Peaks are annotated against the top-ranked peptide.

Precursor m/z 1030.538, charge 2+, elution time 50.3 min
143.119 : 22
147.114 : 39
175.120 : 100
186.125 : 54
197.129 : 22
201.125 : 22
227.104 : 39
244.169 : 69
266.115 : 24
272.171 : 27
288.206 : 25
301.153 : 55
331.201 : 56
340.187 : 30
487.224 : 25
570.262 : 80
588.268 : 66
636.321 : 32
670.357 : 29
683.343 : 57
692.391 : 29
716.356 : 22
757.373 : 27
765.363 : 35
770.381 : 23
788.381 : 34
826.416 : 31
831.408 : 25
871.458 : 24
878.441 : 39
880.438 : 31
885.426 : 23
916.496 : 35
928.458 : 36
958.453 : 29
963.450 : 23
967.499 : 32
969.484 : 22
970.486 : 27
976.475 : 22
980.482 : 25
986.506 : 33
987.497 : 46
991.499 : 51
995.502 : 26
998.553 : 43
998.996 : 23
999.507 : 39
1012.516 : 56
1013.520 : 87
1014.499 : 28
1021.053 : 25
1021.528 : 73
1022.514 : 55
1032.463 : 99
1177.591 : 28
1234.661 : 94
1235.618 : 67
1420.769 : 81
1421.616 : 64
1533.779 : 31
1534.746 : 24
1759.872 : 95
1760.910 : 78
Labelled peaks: 175.120 y1 | 636.321 y5 | 765.363 y6 | 878.441 y7 | 1234.661 y11 | 1533.779 y13 | 1759.872 y15 | 880.438 y15++ | 301.153 b2 | 826.416 b6 | 970.486 b8 | 871.458 y15-H2O++ | 1021.528 p-H2O++ | 340.187 internal-PEL
Hits: {"K(cam)DPELWGSVLLESNPYR": "70%", "KD(cam)PELWGSVLLESNPYR": "10%", "(cam)-KDPELWGSVLLESNPYR": "5%"}
From protein: Clathrin heavy chain 1 (CLTC, Q00610); Protein's organism: Homo sapiens; Neutral mass: 2059.061 Da

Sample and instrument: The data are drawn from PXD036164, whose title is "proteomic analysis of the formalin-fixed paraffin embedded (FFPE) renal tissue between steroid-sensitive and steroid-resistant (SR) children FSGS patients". The biological material was derived from Homo sapiens. Experimental condition: material: kidney biopsy, formalin-fixed paraffin-embedded; clinical group: focal segmental glomerulosclerosis (children). Proteolysis: trypsin. The instrument in this experiment was Q Exactive HF; ions were fragmented by HCD.